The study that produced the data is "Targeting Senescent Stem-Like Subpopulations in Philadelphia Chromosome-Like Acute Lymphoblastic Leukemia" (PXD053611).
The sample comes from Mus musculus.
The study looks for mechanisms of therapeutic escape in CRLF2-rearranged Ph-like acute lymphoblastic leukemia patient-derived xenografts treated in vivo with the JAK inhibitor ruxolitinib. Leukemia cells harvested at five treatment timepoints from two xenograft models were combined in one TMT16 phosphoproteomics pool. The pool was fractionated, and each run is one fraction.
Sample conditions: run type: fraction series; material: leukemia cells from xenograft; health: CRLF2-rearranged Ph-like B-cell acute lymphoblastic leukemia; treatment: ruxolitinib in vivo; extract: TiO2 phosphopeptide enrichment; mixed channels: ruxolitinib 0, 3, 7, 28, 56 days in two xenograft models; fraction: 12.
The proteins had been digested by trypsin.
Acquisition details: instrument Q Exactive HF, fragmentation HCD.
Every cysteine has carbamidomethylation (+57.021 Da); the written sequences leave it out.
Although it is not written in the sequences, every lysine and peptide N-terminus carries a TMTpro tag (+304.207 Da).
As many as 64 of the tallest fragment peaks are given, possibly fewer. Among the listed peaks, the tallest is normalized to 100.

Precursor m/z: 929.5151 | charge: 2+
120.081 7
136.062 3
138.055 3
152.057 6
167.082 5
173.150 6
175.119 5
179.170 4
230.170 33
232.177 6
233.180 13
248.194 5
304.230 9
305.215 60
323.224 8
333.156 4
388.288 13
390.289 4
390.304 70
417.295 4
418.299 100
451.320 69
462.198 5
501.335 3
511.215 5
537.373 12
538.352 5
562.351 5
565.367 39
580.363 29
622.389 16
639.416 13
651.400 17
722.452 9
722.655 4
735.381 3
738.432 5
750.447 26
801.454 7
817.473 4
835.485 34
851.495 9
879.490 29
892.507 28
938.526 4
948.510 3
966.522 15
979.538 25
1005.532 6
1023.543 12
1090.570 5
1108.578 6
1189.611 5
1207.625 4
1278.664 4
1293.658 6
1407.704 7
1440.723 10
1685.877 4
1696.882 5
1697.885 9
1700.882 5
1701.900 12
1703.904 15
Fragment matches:
imm. F 120.081
tag ion 305.215
int. FGQ 333.156
a_1 390.304
b_1 418.299
y_1 451.320
int. FGQE 462.198
a_2 537.373
y_2-H2O 562.351
b_2 565.367
y_2 580.363
b_3 622.389
y_3 651.400
a_4 722.452
y_4 738.432
b_4 750.447
y_5-H2O 817.473
y_5 835.485
a_5 851.495
b_5 879.490
y_6 892.507
a_6 938.526
b_6-H2O 948.510
b_6 966.522
y_7 979.538
b_7-H2O 1005.532
b_7 1023.543
y_8-H2O 1090.570
y_8 1108.578
b_9-H2O 1189.611
b_9 1207.625
b_10 1278.664
y_10 1293.658
b_11 1407.704
y_11 1440.723
Best candidate: LFGQESGPSAEK [very high, 99%]
Formula: C70[13C]14H134N16[15N]4O26; Monoisotopic mass: 1857.0129 Da; Bonds covered: 11 of 11; Measured neutral mass: 1857.016 Da; Order taken from the database: none